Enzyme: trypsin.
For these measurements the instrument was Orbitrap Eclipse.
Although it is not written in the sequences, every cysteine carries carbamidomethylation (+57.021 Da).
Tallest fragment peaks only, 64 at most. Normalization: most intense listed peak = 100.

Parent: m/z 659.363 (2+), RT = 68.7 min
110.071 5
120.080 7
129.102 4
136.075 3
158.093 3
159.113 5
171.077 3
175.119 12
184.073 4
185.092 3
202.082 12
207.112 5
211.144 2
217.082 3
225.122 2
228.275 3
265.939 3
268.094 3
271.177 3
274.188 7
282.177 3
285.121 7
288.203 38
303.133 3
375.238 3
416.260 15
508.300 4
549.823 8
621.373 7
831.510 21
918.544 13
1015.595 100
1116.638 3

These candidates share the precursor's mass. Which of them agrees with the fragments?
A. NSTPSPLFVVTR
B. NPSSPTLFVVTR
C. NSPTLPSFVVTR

Pick A, NSTPSPLFVVTR. Matched b and y ions: 11 for A, 3 for B and 6 for C.

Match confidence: 0.98
Identified fragments: 120.08: F immonium | 158.09: y1-NH3 | 175.12: y1 | 184.07: b2-H2O | 185.09: int PS | 202.08: b2 | 211.14: int PL | 285.12: b3-H2O | 303.13: b3 | 375.24: y3 | 416.26: y7^2 | 508.30: y9^2 | 549.82: y10-H2O^2 | 621.37: y5 | 831.51: y7 | 918.54: y8 | 1015.60: y9 | 1116.64: y10